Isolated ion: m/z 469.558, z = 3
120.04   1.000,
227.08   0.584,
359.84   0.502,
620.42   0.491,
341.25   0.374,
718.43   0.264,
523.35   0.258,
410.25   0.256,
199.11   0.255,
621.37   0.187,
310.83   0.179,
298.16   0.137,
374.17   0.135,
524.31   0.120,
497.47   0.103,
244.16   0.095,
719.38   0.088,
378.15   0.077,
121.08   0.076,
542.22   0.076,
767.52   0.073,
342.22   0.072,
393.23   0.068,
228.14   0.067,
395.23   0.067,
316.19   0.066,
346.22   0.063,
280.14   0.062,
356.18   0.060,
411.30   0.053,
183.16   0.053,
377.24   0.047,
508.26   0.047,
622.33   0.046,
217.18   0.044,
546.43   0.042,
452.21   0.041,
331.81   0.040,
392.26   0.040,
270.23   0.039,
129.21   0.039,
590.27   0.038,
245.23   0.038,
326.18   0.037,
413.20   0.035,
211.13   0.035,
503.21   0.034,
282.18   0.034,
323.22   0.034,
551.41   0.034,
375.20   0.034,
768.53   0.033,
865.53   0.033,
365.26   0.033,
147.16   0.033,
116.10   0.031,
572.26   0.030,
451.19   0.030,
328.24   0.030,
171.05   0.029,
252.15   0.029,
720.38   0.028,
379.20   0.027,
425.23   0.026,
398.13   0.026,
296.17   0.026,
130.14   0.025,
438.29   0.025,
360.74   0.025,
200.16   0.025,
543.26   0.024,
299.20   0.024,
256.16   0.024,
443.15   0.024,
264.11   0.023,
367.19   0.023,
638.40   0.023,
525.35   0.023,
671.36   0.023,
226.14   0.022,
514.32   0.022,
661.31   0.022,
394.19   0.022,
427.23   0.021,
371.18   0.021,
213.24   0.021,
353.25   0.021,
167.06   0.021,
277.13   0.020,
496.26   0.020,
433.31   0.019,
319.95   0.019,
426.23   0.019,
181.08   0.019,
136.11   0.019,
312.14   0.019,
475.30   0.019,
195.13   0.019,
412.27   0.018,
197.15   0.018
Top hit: NIT(+79.97)VLDEPSNPK [0.60]; else NITVLDEPS(+79.97)NPK [0.30]; else ESVPEFPLS(+79.97)PPK [0.05]
Precursor neutral mass: 1405.652 Da
Fragment assignments (top candidate): y1+ (147.16); y2+ (244.16); y5+ (542.22); y6+ (671.36); b4+ (508.26); y2-NH3+ (227.08); y3-NH3+ (341.25); b4-H3PO4+ (410.25); b5-H3PO4+ (523.35); b6-H2O+ (718.43); b6-H2O++ (359.84); b4-H3PO4+ M+1 (411.30); b5-H3PO4+ M+1 (524.31); y5+ M+1 (543.26); b6-H2O+ M+1 (719.38)

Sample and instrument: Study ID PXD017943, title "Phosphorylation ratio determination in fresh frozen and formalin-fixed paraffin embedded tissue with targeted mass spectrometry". Organism(s): Homo sapiens. The sample: material: fresh frozen brain tissue; clinical group: normal brain. Instrument: Orbitrap Fusion Lumos. The fragment scans are low resolution (about ±0.5 m/z).